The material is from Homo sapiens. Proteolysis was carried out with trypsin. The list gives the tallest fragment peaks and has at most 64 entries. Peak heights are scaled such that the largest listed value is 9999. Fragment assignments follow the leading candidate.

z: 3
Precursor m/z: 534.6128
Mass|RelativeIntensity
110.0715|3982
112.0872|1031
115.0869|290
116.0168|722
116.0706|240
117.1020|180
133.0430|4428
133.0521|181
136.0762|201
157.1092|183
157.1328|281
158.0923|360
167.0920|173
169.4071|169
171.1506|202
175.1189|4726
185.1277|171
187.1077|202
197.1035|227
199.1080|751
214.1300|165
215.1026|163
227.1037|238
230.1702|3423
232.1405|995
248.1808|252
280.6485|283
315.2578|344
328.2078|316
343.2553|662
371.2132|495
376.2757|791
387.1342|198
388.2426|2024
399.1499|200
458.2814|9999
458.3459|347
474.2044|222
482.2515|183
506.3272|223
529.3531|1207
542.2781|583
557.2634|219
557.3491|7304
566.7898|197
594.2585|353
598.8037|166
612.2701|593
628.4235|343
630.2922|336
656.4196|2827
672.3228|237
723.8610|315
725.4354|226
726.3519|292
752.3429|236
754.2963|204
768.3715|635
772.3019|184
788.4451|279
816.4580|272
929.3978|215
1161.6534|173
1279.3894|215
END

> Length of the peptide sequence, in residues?
Number of residues: 12.

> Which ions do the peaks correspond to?
b2 458.2814
b3 557.3491
y1 175.1189
C(cam) immonium 133.0430
cleaved tag 230.1702
b4 656.4196
y3 388.2426
a3 529.3531
R-17 immonium 112.0872
int(PE-28) 199.1080
b1 343.2553
y7-18 768.3715
int(PEGDGR) 612.2701
y5-18 542.2781
y3-17 371.2132
y1-17 158.0923
a1 315.2578
a4 628.4235
y11^2 630.2922
y5^2 280.6485
b5 816.4580
int(PE) 227.1037
int(DVVC[Carbamidomethyl]) 474.2044
y8-17 929.3978
int(DV-28) 187.1077
int(PEGD) 399.1499
int(C[Carbamidomethyl]PE) 387.1342
y1-18 157.1092
int(GR) 214.1300
int(DV) 215.1026

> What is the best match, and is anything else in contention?
[TMT6plex]-IDVVC[Carbamidomethyl]PEGDGRR [0.99]

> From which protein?
Protease 1 (P15636, Achromobacter lyticus), residues 213 to 224.

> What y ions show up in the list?
y1, y3, y5 and y11.

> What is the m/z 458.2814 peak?
m/z 458.2814 is b2: the first 2 residues (ID), charge 1+.